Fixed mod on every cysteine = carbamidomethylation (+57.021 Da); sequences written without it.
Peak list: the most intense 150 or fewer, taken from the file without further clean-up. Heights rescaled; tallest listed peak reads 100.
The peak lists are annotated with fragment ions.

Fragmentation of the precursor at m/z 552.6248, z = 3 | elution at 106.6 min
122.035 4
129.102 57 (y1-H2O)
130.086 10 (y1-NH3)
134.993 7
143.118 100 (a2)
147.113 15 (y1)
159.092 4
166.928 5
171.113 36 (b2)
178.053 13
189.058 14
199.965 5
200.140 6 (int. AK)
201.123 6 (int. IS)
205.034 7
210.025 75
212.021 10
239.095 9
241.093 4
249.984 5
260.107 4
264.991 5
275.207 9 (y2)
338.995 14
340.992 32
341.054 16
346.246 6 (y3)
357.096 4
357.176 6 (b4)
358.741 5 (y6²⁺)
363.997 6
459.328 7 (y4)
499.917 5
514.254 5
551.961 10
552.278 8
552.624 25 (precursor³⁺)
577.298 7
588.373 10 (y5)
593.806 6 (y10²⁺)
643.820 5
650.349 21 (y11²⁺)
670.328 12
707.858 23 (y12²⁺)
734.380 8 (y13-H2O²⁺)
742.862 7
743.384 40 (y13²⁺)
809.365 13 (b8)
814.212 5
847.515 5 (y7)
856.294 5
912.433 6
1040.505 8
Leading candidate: GLADISTEMKELAKK, carrying a sodium ion in place of a proton (+21.982 Da) at an undetermined site
Match probability: 90%
Other contenders: none found

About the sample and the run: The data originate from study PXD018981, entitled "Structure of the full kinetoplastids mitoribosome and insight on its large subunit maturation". The study covers Leishmania tarentolae and Trypanosoma cruzi cruzi. The protease here was trypsin. These spectra were measured on Q Exactive.